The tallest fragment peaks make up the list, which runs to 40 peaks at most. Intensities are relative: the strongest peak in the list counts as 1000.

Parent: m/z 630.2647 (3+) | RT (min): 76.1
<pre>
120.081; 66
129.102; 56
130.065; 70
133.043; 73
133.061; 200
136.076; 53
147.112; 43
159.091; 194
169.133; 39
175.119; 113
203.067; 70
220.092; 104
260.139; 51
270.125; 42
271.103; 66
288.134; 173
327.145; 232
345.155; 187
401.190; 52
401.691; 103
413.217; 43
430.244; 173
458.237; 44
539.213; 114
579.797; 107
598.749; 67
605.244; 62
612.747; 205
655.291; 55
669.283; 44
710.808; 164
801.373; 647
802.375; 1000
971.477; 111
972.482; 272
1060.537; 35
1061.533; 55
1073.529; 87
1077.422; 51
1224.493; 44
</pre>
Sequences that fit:
  DDDTNHHIEFITAC[Carbamidomethyl]SN (prob. 90%)
Formula: C77H113N23O31S | Calculated monoisotopic mass: 1887.7694 Da | Precursor mass error: +1.5 ppm | Matched intensity: 21% | Bond coverage: 5 of 15 | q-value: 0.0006 | Measured neutral mass: 1887.772 Da | Peptide ends: one end was not made by the enzyme | Order not fixed by the main ion series: D1-E9, T12-C14
Peak labels:
120.081 → Imm-F
133.043 → Imm-C(cam)
133.061 → y1
203.067 → a2
220.092 → y2
539.213 → b9²⁺
612.747 → b10²⁺
669.283 → b11²⁺
710.808 → b12-H2O²⁺
1077.422 → b9
1224.493 → b10

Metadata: Enzyme: trypsin. Fragmentation was done with HCD.